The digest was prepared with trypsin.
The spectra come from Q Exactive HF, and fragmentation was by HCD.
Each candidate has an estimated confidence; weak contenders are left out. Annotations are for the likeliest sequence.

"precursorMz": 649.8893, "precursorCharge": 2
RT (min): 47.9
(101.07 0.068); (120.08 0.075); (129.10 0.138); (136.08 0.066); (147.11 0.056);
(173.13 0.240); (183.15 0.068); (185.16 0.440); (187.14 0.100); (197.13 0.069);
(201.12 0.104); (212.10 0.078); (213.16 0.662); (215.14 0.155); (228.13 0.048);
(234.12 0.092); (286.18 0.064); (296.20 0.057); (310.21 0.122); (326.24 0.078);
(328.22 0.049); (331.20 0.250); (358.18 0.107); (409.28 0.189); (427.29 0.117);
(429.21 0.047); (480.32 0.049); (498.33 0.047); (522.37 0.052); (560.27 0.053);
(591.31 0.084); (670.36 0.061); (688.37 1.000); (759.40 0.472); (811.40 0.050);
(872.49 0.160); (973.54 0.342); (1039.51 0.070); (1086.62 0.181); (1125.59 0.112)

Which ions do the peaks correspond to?
y6 688.37
b2 213.16
y7 759.40
a2 185.16
y9 973.54
y3 331.20
b4-H2O 409.28
y10 1086.62
y8 872.49
internal-IT 215.14
y1-H2O 129.10
internal-LIT-H2O 310.21
b4 427.29
internal-PPY 358.18
internal-IT-CO 187.14
y5 591.31
b3 326.24
internal-IT-H2O 197.13
Y immonium 136.08
internal-TIA 286.18
y6-H2O 670.36
y1 147.11
b5-H2O 522.37
internal-LIT 328.22
internal-APPY 429.21

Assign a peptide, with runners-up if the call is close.
VLITIAPPYPSK
P(correct): 99%
Runners-up: none in contention

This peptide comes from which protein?
Sll5066 protein (sll5066, Q6ZER4), residues 126 to 137.

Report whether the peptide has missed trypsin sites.
No missed sites.